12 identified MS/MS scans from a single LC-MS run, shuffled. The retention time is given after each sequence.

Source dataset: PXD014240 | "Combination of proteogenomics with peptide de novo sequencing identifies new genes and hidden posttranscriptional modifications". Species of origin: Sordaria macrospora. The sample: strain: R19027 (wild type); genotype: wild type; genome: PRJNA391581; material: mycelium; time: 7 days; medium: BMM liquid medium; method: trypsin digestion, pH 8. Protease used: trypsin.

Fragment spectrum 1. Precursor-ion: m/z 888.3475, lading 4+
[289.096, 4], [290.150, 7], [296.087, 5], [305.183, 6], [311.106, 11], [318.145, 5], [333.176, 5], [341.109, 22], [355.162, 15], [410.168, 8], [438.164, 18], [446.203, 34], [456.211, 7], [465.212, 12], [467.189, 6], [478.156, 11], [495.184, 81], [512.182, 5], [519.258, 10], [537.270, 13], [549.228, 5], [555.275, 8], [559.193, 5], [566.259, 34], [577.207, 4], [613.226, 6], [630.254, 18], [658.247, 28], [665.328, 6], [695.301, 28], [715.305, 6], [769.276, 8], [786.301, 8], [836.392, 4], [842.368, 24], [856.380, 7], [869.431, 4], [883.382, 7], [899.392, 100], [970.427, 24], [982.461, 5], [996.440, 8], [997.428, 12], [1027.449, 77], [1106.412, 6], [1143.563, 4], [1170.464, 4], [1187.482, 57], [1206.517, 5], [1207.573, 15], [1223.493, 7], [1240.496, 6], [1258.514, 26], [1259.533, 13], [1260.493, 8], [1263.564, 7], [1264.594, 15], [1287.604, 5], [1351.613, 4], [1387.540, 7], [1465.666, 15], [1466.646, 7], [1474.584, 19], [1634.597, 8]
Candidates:
#1 (pyro)-QDNPGYQPEQTVC(cam)GSGNTC(cam)SEAC(cam)GAGFETC(cam)ASK (90%)
Peak identities:
289.10 → AC(cam)G internal
305.18 → y(3)
318.15 → PGY internal
341.11 → b(3)
355.16 → QPE internal
410.17 → a(4)
438.16 → b(4)
446.20 → PGYQ internal
456.21 → PEQT internal
465.21 → y(4)
467.19 → a(5)
478.16 → b(5)-17
495.18 → b(5)
549.23 → y(5)-17
555.28 → PEQTV internal
566.26 → y(5)
630.25 → a(6)
658.25 → b(6)
695.30 → y(6)
715.31 → PEQTVC(cam) internal
769.28 → b(7)-17
786.30 → b(7)
842.37 → y(7)
899.39 → y(8)
970.43 → y(9)
1027.45 → y(10)
1170.46 → y(11)-17
1187.48 → y(11)
1223.49 → b(11)-18
1240.50 → y(12)-18
1258.51 → y(12)
1387.54 → y(13)
1474.58 → y(14)
Probable second peptide in the scan: YM(ox)NSGPIC(cam)AM(ox)VWEGK [z=2] - b(2) 311.11, y(3) 333.18, b(4) 512.18, y(4) 519.26, y(7) 836.39
Elution time: 55.2 minutes

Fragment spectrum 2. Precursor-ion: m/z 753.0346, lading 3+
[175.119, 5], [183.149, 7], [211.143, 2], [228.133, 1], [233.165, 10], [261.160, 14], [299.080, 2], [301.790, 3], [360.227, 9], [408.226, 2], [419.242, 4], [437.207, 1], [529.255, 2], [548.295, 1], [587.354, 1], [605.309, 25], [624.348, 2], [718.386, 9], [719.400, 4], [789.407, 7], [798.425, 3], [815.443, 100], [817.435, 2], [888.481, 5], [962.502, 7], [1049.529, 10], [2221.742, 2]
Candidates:
#1 LFVLNSDVC(cam)C(cam)SFPLGEMLR (99%)
Peak identities:
175.12 → y(1)
183.15 → PL-28 internal
211.14 → PL internal
228.13 → LN internal
233.17 → a(2)
261.16 → b(2)
360.23 → b(3)
408.23 → y(7)^2
419.24 → y(3)
587.35 → b(5)
605.31 → y(5)
718.39 → y(6)
789.41 → b(7)
798.43 → y(7)-17
815.44 → y(7)
888.48 → b(8)
962.50 → y(8)
1049.53 → y(9)
Elution time: 99.5 minutes

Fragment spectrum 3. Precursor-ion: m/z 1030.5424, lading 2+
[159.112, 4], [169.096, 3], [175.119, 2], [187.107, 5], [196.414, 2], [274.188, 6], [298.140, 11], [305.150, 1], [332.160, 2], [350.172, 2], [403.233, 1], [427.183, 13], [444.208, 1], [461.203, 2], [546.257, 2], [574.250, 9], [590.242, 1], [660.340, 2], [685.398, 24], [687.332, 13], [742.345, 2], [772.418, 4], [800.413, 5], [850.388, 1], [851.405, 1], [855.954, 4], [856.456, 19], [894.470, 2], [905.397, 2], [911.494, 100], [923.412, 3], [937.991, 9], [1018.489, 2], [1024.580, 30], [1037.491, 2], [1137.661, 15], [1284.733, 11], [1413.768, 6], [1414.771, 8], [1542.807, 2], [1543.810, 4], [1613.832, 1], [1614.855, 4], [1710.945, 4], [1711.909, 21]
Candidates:
#1 SVYPAEEFLLPEPGKEVR (99%)
Peak identities:
159.11 → a(2)
169.10 → b(2)-18
175.12 → y(1)
187.11 → b(2)
274.19 → y(2)
298.14 → PAE internal
332.16 → b(3)-18
350.17 → b(3)
403.23 → y(3)
427.18 → PAEE internal
461.20 → YPAE internal
574.25 → PAEEF internal
685.40 → y(6)
687.33 → PAEEFL internal
855.95 → y(15)^2
894.47 → y(8)-17
905.40 → b(8)-18
911.49 → y(8)
923.41 → b(8)
1018.49 → b(9)-18
1024.58 → y(9)
1137.66 → y(10)
1284.73 → y(11)
1413.77 → y(12)
1414.77 → y(12)+i
1542.81 → y(13)
1613.83 → y(14)
Elution time: 63.8 minutes

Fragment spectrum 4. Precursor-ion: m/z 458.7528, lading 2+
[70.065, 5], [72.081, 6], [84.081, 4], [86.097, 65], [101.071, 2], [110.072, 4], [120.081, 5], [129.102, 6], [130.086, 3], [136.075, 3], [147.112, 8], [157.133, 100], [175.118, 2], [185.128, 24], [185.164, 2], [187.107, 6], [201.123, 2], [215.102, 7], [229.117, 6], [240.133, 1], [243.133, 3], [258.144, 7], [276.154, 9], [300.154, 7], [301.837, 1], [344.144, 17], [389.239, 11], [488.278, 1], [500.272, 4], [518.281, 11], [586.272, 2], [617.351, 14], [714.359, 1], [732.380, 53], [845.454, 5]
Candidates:
#1 ALDVELEK (99%)
Peak identities:
72.08 → imm(V)
84.08 → imm(K-17)
86.10 → imm(L/I)
129.10 → y(1)-18
130.09 → y(1)-17
147.11 → y(1)
157.13 → a(2)
185.13 → b(2)
187.11 → DV-28 internal
201.12 → LD-28 internal
215.10 → DV internal
229.12 → LD internal
243.13 → EL internal
258.14 → y(2)-18
276.15 → y(2)
300.15 → b(3)
344.14 → DVE internal
389.24 → y(3)
500.27 → y(4)-18
518.28 → y(4)
617.35 → y(5)
714.36 → y(6)-18
732.38 → y(6)
845.45 → y(7)
Elution time: 31.9 minutes

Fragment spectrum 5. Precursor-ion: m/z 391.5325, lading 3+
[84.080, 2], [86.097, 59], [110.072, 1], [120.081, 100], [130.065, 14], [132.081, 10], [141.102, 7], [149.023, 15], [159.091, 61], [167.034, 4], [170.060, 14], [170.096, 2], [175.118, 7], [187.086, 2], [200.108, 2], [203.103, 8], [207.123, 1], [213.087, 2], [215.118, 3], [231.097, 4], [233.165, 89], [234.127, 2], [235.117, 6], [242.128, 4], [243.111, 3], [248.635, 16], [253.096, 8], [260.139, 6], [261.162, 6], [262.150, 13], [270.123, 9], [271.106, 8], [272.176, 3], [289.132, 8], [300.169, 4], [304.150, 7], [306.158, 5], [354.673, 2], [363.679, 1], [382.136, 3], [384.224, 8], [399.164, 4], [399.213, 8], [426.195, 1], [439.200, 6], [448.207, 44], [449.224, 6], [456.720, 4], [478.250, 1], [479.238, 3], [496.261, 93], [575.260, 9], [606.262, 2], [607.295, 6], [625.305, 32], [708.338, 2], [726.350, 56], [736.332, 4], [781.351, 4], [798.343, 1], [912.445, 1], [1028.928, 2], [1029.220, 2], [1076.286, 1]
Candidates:
#1 FIWTEPHSR (99%)
Peak identities:
86.10 → imm(L/I)
110.07 → imm(H)
120.08 → imm(F)
159.09 → imm(W)
175.12 → y(1)
200.11 → y(3)^2
203.10 → TE-28 internal
207.12 → PH-28 internal
213.09 → TE-18 internal
231.10 → TE internal
233.17 → a(2)
235.12 → PH internal
248.64 → y(4)^2
261.16 → b(2)
262.15 → y(2)
272.18 → IW-28 internal
300.17 → IW internal
304.15 → y(5)-18^2
354.67 → y(6)-18^2
363.68 → y(6)^2
399.21 → y(3)
448.21 → y(7)-17^2
456.72 → y(7)^2
478.25 → y(4)-18
479.24 → y(4)-17
496.26 → y(4)
607.30 → y(5)-18
625.31 → y(5)
708.34 → y(6)-18
726.35 → y(6)
Elution time: 30.1 minutes

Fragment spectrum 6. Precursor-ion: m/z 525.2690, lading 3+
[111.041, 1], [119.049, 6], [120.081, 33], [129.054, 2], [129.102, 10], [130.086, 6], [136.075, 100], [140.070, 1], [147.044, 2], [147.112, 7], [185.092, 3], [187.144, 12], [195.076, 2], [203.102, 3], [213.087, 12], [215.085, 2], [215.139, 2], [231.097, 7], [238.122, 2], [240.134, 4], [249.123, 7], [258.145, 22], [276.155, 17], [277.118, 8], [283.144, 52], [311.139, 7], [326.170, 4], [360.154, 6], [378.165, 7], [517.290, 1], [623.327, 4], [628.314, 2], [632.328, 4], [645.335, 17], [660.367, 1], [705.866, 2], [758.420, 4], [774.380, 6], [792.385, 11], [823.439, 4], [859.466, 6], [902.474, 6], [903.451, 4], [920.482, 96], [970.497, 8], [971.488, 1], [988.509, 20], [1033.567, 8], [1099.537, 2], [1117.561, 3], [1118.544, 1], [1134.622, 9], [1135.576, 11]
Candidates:
#1 YFETLPYRLDEK (99%)
Peak identities:
120.08 → imm(F)
129.10 → y(1)-18
130.09 → y(1)-17
136.08 → imm(Y)
147.11 → y(1)
187.14 → TL-28 internal
203.10 → ET-28 internal
213.09 → ET-18 internal
215.14 → TL internal
231.10 → ET internal
249.12 → FE-28 internal
258.15 → y(2)-18
276.16 → y(2)
277.12 → FE internal
283.14 → a(2)
311.14 → b(2)
360.15 → FET-18 internal
378.17 → FET internal
517.29 → y(8)^2
623.33 → y(10)-18^2
632.33 → y(10)^2
645.34 → PYRLD internal
660.37 → y(5)
705.87 → y(11)^2
774.38 → PYRLDE internal
902.47 → y(7)-18
903.45 → y(7)-17
920.48 → y(7)
1033.57 → y(8)
1134.62 → y(9)
Elution time: 50.2 minutes

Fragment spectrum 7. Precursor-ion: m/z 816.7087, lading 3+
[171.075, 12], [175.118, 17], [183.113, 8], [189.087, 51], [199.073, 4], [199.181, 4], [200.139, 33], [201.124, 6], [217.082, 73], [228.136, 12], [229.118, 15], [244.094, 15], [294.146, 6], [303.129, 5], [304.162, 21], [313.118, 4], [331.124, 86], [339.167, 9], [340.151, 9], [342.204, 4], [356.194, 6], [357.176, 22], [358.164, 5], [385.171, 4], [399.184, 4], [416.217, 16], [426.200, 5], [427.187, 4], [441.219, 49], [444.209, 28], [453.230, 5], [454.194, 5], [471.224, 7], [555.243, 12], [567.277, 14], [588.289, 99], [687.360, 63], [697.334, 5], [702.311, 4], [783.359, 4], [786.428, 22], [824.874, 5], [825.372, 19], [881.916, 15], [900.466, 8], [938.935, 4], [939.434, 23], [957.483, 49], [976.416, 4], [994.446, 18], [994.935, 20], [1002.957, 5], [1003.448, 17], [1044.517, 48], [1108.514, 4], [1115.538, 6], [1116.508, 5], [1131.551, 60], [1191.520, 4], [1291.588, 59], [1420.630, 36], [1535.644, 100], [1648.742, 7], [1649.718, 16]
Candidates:
#1 SENLQDLIDEC(cam)SSGNVVFHER (99%)
Peak identities:
175.12 → y(1)
189.09 → a(2)
199.07 → b(2)-18
200.14 → NL-28 internal
201.12 → DL-28 internal
217.08 → b(2)
228.14 → NL internal
229.12 → DL internal
244.09 → EN internal
303.13 → a(3)
304.16 → y(2)
313.12 → b(3)-18
331.12 → b(3)
339.17 → ENL-18 internal
342.20 → DLI internal
356.19 → NLQ internal
357.18 → ENL internal
416.22 → a(4)
426.20 → b(4)-18
427.19 → b(4)-17
441.22 → y(3)
444.21 → b(4)
555.24 → b(5)-17
588.29 → y(4)
687.36 → y(5)
702.31 → y(12)-17^2
783.36 → b(7)-17
786.43 → y(6)
824.87 → y(14)^2
900.47 → y(7)
938.94 → y(16)^2
957.48 → y(8)
994.45 → y(17)-17^2
1002.96 → y(17)^2
1044.52 → y(9)
1116.51 → y(19)^2
1131.55 → y(10)
1291.59 → y(11)
1420.63 → y(12)
1535.64 → y(13)
1648.74 → y(14)
Elution time: 64.3 minutes

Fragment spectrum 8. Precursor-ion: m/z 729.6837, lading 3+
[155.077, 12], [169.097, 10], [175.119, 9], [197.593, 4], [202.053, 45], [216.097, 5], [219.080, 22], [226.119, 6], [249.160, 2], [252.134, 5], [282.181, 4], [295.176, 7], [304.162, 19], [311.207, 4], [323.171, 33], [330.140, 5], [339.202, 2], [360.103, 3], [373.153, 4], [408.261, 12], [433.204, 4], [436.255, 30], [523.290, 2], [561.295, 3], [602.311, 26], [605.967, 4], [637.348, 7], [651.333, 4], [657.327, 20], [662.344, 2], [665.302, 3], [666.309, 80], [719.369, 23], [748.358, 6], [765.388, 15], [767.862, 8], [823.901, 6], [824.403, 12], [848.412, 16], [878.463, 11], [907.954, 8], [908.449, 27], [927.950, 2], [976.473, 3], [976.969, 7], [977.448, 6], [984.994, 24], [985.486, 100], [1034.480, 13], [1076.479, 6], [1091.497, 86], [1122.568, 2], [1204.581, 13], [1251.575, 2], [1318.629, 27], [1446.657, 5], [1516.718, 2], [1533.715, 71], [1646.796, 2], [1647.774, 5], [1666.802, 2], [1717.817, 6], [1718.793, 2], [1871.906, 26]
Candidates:
#1 AM(ox)PGPAISQNIGGEEGTKEER (99%)
Peak identities:
169.10 → PA internal
175.12 → y(1)
216.10 → SQ internal
219.08 → b(2)
226.12 → GPA internal
252.13 → b(3)-64
282.18 → PAI internal
304.16 → y(2)
323.17 → PGPA internal
330.14 → SQN internal
339.20 → GPAI internal
373.15 → b(4)
433.20 → y(3)
436.26 → PGPAI internal
523.29 → PGPAIS internal
561.30 → y(4)
662.34 → y(5)
719.37 → y(6)
823.90 → y(15)^2
848.41 → y(7)
907.95 → y(17)^2
927.95 → y(18)-17^2
976.47 → y(19)-17^2
977.45 → y(8)
984.99 → y(19)^2
1034.48 → y(9)
1091.50 → y(10)
1204.58 → y(11)
1318.63 → y(12)
1533.72 → y(14)
1646.80 → y(15)
1871.91 → y(18)
Elution time: 25.8 minutes

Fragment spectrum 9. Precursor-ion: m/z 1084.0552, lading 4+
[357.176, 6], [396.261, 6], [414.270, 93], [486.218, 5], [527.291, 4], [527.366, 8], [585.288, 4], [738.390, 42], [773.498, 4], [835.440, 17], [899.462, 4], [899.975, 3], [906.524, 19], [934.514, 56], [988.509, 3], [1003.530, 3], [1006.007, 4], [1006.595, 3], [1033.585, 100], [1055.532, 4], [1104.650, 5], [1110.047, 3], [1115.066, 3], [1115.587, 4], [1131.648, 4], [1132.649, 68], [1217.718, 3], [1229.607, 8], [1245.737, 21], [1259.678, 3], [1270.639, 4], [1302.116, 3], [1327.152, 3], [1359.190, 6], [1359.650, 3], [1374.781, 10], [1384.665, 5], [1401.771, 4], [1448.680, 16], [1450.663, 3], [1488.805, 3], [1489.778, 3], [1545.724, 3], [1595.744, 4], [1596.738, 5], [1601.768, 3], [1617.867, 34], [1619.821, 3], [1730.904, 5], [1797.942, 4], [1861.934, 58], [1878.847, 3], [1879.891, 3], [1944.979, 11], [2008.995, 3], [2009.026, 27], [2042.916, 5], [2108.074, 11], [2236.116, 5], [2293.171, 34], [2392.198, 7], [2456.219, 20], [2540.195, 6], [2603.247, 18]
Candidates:
#1 AAIRDPNPVVVLENELM(ox)YGQVFPM(ox)SEAAQKDDFVIPIGK (99%)
Peak identities:
357.18 → LEN internal
396.26 → y(4)-18
414.27 → y(4)
486.22 → LENE internal
527.29 → b(5)
738.39 → b(7)
773.50 → y(7)
835.44 → b(8)
934.51 → b(9)
1003.53 → y(9)
1033.59 → b(10)
1104.65 → a(11)
1110.05 → y(20)-17^2
1131.65 → y(10)
1132.65 → b(11)
1245.74 → b(12)
1259.68 → y(11)
1302.12 → y(23)^2
1374.78 → b(13)
1401.77 → y(13)
1488.81 → b(14)
1601.77 → b(29)^2
1617.87 → b(15)
1797.94 → y(17)-64
1861.93 → y(17)
2009.00 → y(18)
2108.07 → y(19)
2236.12 → y(20)
2293.17 → y(21)
2456.22 → y(22)
2603.25 → y(23)
Elution time: 97.3 minutes

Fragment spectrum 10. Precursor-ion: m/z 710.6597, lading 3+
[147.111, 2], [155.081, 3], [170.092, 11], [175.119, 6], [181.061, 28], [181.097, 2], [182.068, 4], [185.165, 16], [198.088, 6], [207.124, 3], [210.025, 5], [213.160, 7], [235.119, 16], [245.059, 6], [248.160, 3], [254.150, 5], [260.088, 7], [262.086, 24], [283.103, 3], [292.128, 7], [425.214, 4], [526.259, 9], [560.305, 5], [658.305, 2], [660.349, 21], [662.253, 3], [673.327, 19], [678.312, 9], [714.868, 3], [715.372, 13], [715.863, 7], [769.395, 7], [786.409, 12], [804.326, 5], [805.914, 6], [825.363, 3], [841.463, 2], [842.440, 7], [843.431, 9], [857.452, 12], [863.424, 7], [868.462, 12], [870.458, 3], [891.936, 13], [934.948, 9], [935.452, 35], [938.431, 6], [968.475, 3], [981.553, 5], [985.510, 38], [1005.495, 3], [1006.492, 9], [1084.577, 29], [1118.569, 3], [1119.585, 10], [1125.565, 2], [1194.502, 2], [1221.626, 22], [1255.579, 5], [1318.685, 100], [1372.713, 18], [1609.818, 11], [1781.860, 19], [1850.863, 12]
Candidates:
#1 NM(ox)SGDYQPHVQALFTYSR (99%)
Peak identities:
175.12 → y(1)
198.09 → b(2)-64
207.12 → PH-28 internal
235.12 → PH internal
245.06 → b(2)-17
260.09 → SGD internal
262.09 → b(2)
292.13 → YQ internal
425.21 → y(3)
526.26 → y(4)
673.33 → y(5)
714.87 → y(12)-18^2
715.37 → y(12)-17^2
769.40 → y(6)-17
786.41 → y(6)
857.45 → y(7)
934.95 → y(16)^2
968.48 → y(8)-17
985.51 → y(8)
1084.58 → y(9)
1221.63 → y(10)
1318.69 → y(11)
1609.82 → y(13)
1781.86 → y(15)
1850.86 → y(16)-18
Elution time: 50.9 minutes

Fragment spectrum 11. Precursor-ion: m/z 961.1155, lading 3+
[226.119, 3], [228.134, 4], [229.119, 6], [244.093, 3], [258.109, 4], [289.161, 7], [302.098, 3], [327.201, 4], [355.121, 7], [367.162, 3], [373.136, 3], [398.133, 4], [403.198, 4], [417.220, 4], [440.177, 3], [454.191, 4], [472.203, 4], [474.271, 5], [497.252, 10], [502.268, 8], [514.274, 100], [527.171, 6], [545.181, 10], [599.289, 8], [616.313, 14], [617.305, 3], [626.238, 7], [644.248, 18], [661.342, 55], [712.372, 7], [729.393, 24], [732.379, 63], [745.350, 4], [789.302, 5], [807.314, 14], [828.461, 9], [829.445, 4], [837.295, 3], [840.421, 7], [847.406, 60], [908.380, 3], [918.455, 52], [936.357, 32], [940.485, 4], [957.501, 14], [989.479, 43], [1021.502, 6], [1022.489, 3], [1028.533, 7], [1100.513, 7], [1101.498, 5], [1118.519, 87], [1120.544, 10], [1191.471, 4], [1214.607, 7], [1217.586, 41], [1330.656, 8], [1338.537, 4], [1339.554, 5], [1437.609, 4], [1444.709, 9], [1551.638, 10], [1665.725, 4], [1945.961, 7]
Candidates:
#1 GDEGGEVYEPGTFVNLVEAADAFPQGGR (99%)
Peak identities:
226.12 → PQ internal
228.13 → NL internal
229.12 → EV internal
244.09 → EGG internal
258.11 → AAD internal
289.16 → y(3)
302.10 → b(3)
327.20 → VNL internal
373.14 → EGGE internal
398.13 → b(5)-18
403.20 → PGTF internal
417.22 → y(4)
474.27 → FVNL internal
497.25 → y(5)-17
502.27 → PGTFV internal
514.27 → y(5)
527.17 → b(6)-18
545.18 → b(6)
626.24 → b(7)-18
644.25 → b(7)
661.34 → y(6)
732.38 → y(7)
789.30 → b(8)-18
807.31 → b(8)
847.41 → y(8)
918.46 → y(9)
936.36 → b(9)
989.48 → y(10)
1100.51 → y(11)-18
1101.50 → y(11)-17
1118.52 → y(11)
1191.47 → b(12)
1217.59 → y(12)
1330.66 → y(13)
1338.54 → b(13)
1437.61 → b(14)
1444.71 → y(14)
1551.64 → b(15)
1945.96 → y(19)
Elution time: 96.8 minutes

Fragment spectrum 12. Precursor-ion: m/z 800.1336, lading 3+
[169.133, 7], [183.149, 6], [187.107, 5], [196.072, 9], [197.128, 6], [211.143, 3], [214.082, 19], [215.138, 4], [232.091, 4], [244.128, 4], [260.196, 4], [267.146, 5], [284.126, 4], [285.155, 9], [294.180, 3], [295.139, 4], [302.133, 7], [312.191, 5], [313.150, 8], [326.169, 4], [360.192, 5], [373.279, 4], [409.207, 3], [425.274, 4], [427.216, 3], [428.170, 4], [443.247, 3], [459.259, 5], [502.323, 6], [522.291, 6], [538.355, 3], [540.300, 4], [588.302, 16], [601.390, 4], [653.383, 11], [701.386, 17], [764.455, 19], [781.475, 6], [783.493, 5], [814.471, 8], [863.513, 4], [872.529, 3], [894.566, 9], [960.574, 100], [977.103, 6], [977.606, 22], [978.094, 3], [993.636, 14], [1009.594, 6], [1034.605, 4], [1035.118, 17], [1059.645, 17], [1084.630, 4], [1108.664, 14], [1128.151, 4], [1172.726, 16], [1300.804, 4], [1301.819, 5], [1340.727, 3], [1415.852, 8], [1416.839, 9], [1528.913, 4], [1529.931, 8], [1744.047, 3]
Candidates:
#1 GSSVDPITLLDKLVPVYVELLK (99%)
Peak identities:
169.13 → VP-28 internal
183.15 → PI-28 internal
187.11 → SV internal
197.13 → VP internal
211.14 → PI internal
214.08 → b(3)-18
215.14 → IT internal
232.09 → b(3)
244.13 → DK internal
260.20 → y(2)
284.13 → SVD-18 internal
294.18 → PIT-18 internal
302.13 → SVD internal
312.19 → PIT internal
313.15 → b(4)-18
326.17 → DPI internal
360.19 → PVY internal
373.28 → y(3)
425.27 → PITL internal
427.22 → DPIT internal
428.17 → b(5)-18
443.25 → TLLD internal
459.26 → VPVY internal
502.32 → y(4)
538.36 → PITLL internal
588.30 → PVYVE internal
601.39 → y(5)
653.38 → PITLLD internal
701.39 → PVYVEL internal
764.46 → y(6)
863.51 → y(7)
960.57 → y(8)
977.10 → y(17)^2
1034.61 → y(18)^2
1059.65 → y(9)
1172.73 → y(10)
1300.80 → y(11)
1415.85 → y(12)
1528.91 → y(13)
Elution time: 123.1 minutes